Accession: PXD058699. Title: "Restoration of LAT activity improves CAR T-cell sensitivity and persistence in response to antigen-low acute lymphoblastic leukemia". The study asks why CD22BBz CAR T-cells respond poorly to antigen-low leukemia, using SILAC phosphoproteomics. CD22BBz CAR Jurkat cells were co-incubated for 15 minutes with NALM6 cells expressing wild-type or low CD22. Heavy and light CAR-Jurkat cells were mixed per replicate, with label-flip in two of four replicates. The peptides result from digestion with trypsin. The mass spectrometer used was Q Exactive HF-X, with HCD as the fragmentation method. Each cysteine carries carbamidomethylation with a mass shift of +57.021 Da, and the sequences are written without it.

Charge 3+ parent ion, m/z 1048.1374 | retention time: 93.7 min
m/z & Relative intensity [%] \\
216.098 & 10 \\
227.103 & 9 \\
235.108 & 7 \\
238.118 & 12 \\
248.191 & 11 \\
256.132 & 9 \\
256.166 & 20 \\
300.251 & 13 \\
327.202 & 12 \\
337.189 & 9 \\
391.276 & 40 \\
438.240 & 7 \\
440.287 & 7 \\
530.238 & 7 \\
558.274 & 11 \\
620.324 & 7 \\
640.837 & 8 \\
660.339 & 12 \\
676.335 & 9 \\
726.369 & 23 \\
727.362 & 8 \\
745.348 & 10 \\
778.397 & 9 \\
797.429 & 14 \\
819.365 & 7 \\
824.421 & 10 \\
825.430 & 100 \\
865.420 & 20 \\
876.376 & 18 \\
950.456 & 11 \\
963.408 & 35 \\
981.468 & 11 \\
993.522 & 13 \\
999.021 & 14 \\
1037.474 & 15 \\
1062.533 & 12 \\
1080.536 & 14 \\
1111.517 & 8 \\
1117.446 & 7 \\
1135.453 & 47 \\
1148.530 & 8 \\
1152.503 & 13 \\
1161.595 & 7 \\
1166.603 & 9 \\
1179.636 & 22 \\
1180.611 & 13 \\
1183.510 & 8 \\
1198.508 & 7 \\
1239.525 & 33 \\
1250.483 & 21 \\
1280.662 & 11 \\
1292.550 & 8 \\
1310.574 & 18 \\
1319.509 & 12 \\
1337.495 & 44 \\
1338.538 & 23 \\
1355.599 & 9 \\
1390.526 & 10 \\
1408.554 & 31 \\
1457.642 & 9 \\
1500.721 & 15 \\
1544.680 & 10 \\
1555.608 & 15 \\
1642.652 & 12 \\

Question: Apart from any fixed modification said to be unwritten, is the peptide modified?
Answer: Yes, record a SILAC label on K1, phosphorylation on S26 and a heavy SILAC label on R29.

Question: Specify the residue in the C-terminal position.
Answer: R, arginine.

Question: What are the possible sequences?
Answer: K[+4.0251]YSDVEVPASVTGYSFASDGDSGTCS[+79.9663]PLR[+6.0201]
Match probability: 99%

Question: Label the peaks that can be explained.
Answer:
235.108	internal SF
238.118	internal PAS-H2O
256.132	internal PAS
391.276	y3
558.274	y4
620.324	y5-H3PO4
640.837	b12++
660.339	b13-H2O++
726.369	b6
778.397	y7-H3PO4
797.429	a7
825.430	b7
865.420	y8-H3PO4
876.376	y7
963.408	y8
993.522	b9
1037.474	y10-H3PO4
1062.533	b10-H2O
1117.446	y10-H2O
1135.453	y10
1152.503	y11-H3PO4
1239.525	y12-H3PO4
1250.483	y11
1280.662	b12
1310.574	y13-H3PO4
1319.509	y12-H2O
1390.526	y13-H2O
1408.554	y13
1457.642	y14-H3PO4
1544.680	y15-H3PO4
1555.608	y14
1642.652	y15

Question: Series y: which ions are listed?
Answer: y3, y4, y7, y8, y10, y11, y13, y14 and y15.

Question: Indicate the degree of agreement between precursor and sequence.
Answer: m/z (calc) = 1048.1367; error = +0.6 ppm.